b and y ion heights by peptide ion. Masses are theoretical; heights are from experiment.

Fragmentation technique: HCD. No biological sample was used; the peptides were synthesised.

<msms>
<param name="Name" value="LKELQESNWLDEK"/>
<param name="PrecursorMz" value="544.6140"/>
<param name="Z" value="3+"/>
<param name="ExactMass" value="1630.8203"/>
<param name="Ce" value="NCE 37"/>
<mzs>276.155 391.182 504.266 147.113 690.346 371.229 242.186 804.389 891.421 484.313 612.372 942.489 1020.463 741.414 828.446 306.689 345.676 743.365 759.875</mzs>
<intensities>1000 950 920 550 500 400 280 230 180 130 110 90 70 60 40 30 20 20 20</intensities>
<label>"y2" "y3" "y4" "y1" "y5" "b3" "b2" "y6" "y7" "b4" "b5" "b8" "y8" "b6" "b7" "b5++" "y5++" "b12++" "y12++"</label>
</msms>

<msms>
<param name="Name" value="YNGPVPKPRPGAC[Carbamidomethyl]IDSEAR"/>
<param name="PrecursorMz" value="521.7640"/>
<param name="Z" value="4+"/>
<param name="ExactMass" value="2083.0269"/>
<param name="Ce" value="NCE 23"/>
<mzs>602.981 640.995 577.258 278.114 462.231 697.854 541.608 664.822 246.156 690.342 465.571 518.600 375.199 583.974 617.838 754.396 777.396 811.909 289.132 345.674</mzs>
<intensities>1000 911 250 161 161 161 89 89 71 71 54 54 36 36 36 36 36 36 18 18</intensities>
<label>"y17+++" "y18+++" "y5" "b2" "y4" "b13++" "b15+++" "y12++" "y2" "y6" "b13+++" "y14+++" "y3" "y16+++" "b12++" "b14++" "y14++" "b15++" "y5++" "y6++"</label>
</msms>

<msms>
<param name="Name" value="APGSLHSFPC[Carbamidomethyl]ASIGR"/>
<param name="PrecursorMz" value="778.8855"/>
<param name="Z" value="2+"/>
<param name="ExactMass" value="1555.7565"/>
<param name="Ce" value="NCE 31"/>
<mzs>994.477 760.377 1131.536 907.445 743.367 566.272 563.294 694.841 797.394 175.119 313.151 426.235 650.326 666.330 1388.674 169.097 232.140 432.257 622.814 1244.620</mzs>
<intensities>1000 909 636 500 455 364 318 273 227 136 136 136 136 136 136 91 91 91 91 91</intensities>
<label>"y9" "y7" "y10" "y8" "y14++" "y10++" "b6" "y13++" "b8" "y1" "b4" "b5" "b7" "y12++" "y13" "b2" "y2" "y4" "y11++" "y11"</label>
</msms>

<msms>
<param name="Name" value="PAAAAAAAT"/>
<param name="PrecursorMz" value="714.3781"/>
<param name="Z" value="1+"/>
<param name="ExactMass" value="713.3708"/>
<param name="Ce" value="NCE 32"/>
<mzs>311.171 382.208 524.283 453.246 240.134 595.320 169.097</mzs>
<intensities>1000 890 830 760 670 310 290</intensities>
<label>"b4" "b5" "b7" "b6" "b3" "b8" "b2"</label>
</msms>